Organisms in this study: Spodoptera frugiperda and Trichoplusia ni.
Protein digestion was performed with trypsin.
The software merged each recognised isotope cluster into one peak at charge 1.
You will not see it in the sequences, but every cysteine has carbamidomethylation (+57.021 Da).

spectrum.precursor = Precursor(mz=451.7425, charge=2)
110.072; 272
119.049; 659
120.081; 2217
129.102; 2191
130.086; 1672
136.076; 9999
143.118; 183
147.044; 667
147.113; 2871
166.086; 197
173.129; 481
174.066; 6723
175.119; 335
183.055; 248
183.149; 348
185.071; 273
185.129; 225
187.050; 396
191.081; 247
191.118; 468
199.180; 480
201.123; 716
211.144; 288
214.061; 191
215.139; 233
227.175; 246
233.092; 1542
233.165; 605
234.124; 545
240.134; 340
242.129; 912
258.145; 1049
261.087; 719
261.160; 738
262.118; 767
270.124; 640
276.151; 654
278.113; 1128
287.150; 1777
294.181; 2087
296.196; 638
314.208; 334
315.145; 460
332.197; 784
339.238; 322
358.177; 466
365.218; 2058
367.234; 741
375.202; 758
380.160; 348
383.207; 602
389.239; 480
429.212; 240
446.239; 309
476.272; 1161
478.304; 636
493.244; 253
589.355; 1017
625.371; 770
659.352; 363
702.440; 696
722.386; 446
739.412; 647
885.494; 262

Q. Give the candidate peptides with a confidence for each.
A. YNFIAFK (high)

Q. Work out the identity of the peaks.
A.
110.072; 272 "unassigned"
119.049; 659 "unassigned"
120.081; 2217 "immonium F"
129.102; 2191 "y1-H2O"
130.086; 1672 "y1-NH3"
136.076; 9999 "immonium Y"
143.118; 183 "unassigned"
147.044; 667 "unassigned"
147.113; 2871 "y1"
166.086; 197 "unassigned"
173.129; 481 "unassigned"
174.066; 6723 "unassigned"
175.119; 335 "unassigned"
183.055; 248 "unassigned"
183.149; 348 "unassigned"
185.071; 273 "unassigned"
185.129; 225 "internal-IA"
187.050; 396 "unassigned"
191.081; 247 "unassigned"
191.118; 468 "unassigned"
199.180; 480 "unassigned"
201.123; 716 "unassigned"
211.144; 288 "unassigned"
214.061; 191 "unassigned"
215.139; 233 "unassigned"
227.175; 246 "unassigned"
233.092; 1542 "unassigned"
233.165; 605 "internal-FI-CO"
234.124; 545 "internal-NF-CO"
240.134; 340 "unassigned"
242.129; 912 "unassigned"
258.145; 1049 "unassigned"
261.087; 719 "b2-NH3"
261.160; 738 "internal-FI"
262.118; 767 "internal-NF"
270.124; 640 "unassigned"
276.151; 654 "unassigned"
278.113; 1128 "b2"
287.150; 1777 "unassigned"
294.181; 2087 "y2"
296.196; 638 "unassigned"
314.208; 334 "unassigned"
315.145; 460 "unassigned"
332.197; 784 "internal-FIA"
339.238; 322 "unassigned"
358.177; 466 "unassigned"
365.218; 2058 "y3"
367.234; 741 "unassigned"
375.202; 758 "internal-NFI"
380.160; 348 "unassigned"
383.207; 602 "unassigned"
389.239; 480 "unassigned"
429.212; 240 "unassigned"
446.239; 309 "internal-NFIA"
476.272; 1161 "unassigned"
478.304; 636 "y4"
493.244; 253 "unassigned"
589.355; 1017 "unassigned"
625.371; 770 "y5"
659.352; 363 "unassigned"
702.440; 696 "unassigned"
722.386; 446 "y6-NH3"
739.412; 647 "y6"
885.494; 262 "unassigned"

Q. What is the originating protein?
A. Titin isoform X2 (LOC118276710, A0A9R0DY14, Spodoptera frugiperda), residues 1221 to 1227 (shared; other genes: 1).

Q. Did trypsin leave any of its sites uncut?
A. The peptide contains none.